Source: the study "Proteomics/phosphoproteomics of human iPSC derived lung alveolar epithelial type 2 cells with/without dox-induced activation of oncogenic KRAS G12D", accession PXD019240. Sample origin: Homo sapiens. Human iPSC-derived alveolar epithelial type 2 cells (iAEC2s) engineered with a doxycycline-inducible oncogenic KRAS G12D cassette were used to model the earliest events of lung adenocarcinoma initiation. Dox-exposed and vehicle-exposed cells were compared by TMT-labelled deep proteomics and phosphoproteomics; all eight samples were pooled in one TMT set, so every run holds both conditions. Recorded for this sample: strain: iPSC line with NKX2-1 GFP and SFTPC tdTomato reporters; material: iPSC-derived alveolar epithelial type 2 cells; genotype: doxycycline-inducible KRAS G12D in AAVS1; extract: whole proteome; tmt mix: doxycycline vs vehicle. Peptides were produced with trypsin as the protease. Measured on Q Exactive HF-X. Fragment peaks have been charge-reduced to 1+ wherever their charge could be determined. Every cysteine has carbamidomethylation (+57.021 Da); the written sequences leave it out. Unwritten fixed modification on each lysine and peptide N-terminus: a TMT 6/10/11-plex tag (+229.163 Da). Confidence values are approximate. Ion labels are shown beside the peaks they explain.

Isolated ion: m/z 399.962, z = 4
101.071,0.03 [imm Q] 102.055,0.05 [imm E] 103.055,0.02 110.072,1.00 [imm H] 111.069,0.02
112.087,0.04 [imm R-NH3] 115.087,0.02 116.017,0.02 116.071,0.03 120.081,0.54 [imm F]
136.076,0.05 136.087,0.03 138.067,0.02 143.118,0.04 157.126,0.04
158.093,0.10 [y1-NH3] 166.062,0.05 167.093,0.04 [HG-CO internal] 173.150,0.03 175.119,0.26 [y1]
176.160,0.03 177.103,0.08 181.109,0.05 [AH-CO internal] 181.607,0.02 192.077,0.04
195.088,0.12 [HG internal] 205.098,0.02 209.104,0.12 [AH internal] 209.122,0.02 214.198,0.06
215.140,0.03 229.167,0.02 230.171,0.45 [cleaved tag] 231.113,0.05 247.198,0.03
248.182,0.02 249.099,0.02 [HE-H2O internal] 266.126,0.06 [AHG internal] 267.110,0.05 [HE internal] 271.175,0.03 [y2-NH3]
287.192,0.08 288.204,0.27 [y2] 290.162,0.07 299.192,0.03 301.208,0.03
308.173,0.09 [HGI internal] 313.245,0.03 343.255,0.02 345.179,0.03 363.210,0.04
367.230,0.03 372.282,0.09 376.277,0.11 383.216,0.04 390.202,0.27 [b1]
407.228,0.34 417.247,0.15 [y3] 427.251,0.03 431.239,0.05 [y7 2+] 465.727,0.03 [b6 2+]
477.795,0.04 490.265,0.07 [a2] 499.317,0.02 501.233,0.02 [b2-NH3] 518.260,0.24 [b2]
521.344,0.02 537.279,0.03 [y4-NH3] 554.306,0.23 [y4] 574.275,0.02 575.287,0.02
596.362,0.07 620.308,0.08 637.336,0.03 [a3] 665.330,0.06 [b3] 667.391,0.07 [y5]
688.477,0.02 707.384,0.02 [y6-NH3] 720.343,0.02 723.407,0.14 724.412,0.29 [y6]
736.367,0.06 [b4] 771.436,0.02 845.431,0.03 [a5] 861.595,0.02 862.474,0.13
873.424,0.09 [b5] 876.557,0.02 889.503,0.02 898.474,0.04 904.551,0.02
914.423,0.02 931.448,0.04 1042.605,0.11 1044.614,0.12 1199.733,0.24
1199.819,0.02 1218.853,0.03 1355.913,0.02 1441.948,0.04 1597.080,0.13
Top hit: CQFAHGIHELR (confidence 0.99)
Chemical formula: C67[13C]4H110N21[15N]O18S | Calculated monoisotopic mass: 1595.8194 Da | Explained intensity: 61% | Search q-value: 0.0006 | From protein: mRNA decay activator protein ZFP36L1 (ZFP36L1, Q07352) | Location: 135-145 | Precursor neutral mass: 1595.819 Da | Order not fixed by the main ion series: none